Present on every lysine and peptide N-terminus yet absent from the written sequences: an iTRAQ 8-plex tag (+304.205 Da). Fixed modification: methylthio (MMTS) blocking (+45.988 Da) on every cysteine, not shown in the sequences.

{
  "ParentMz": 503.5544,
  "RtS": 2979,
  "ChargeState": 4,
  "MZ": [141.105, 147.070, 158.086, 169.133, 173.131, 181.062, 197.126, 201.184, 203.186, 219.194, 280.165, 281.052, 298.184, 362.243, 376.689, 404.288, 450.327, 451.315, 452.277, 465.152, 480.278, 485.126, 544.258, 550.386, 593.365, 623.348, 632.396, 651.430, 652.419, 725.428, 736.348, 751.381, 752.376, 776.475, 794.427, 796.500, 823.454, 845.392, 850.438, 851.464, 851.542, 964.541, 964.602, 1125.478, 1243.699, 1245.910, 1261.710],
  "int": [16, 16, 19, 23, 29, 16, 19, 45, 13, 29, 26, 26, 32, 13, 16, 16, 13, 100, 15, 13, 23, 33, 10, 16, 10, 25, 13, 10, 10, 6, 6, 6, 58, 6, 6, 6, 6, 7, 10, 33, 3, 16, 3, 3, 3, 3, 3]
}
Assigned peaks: y1 451.32 | y2 550.39 | y3 651.43 | y5 851.54 | b1 452.28 | b3 623.35 | b4 752.38 | b5 851.46 | b6 964.54 | b9 1261.71 | b9-H2O 1243.70 | a5 823.45
Hits:
1. FGNEVIPVTVTVK	0.99
PTMs: only the fixed ones
Formula: C79[13C]14H155N21[15N]2O25
Calculated monoisotopic mass: 2010.1975 Da
Precursor error: -4.5 ppm
Cleavages seen: 10 of 12
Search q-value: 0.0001
Protein match: Acetyl-CoA acetyltransferase, mitochondrial (ACAT1, P24752)
Organism: Homo sapiens
Neutral mass: 2010.188 Da
Residues whose order the peaks leave open: G2-N3, P7-V8

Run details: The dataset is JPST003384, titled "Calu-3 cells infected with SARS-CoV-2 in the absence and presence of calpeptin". Biological source: Homo sapiens. Conditions of this sample: strain: Calu-3; material: cells. The digest was prepared with trypsin. Run on TripleTOF 5600.